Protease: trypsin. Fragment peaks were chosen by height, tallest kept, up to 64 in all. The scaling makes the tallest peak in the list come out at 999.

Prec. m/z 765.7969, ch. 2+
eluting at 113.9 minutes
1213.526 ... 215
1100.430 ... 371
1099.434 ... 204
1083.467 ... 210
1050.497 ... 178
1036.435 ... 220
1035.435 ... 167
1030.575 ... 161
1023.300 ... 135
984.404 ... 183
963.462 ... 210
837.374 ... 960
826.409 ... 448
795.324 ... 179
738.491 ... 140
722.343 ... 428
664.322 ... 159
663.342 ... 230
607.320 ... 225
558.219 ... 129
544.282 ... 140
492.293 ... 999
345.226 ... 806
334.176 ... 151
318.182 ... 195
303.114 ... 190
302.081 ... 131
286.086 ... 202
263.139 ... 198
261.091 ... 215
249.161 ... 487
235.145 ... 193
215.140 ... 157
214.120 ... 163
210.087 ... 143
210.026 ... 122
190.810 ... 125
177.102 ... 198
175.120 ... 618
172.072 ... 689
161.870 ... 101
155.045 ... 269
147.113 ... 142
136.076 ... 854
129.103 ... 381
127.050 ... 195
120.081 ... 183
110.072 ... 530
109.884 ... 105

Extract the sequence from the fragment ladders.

At charge 2+, a precursor m/z of 765.7969 gives a neutral mass of 1529.579 Da.

The y series goes from the C-terminus, and its starting value is water plus a proton (19.018):
y1 175.120: +156.102 = R
y3 345.226: +170.106 = a gap, perhaps A + V, or G + L/I
y4 492.293: +147.067 = F
y5 607.320: +115.027 = D
y6 722.343: +115.023 = D
y7 837.374: +115.031 = D
y8 984.404: +147.030 = M(+15.99)
y9 1099.434: +115.030 = D
The whole peptide (MH+) lies 431.15 above the last y ion, matching unidentified residues

b series from the N-terminal end, starting value H+ (1.007):
b2 172.072: +171.065 = a gap, perhaps G + N
b3 303.114: +131.042 = M

From b 303.114, y 1099.434 and the neutral mass: 129.05 = E

Partial sequence: [gap 171.065]MEDM[Oxidation]DDDF[gap 170.106]R.

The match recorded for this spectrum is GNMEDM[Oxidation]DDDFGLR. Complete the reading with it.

Gap 171.065 -> GN (171.064)
Gap 170.106 -> GL (170.106)
The peptide's calculated mass is 1529.576 Da.

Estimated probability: 99%
Ion assignments:
immonium F 120.081
b2-NH3 155.045
b2 172.072
y1 175.120
int ME 261.091
b3-NH3 286.086
b3 303.114
int FGL 318.182
y3 345.226
y4 492.293
y5 607.320
y6 722.343
y7 837.374
y8 984.404
y9-CH4SO 1035.435
y9 1099.434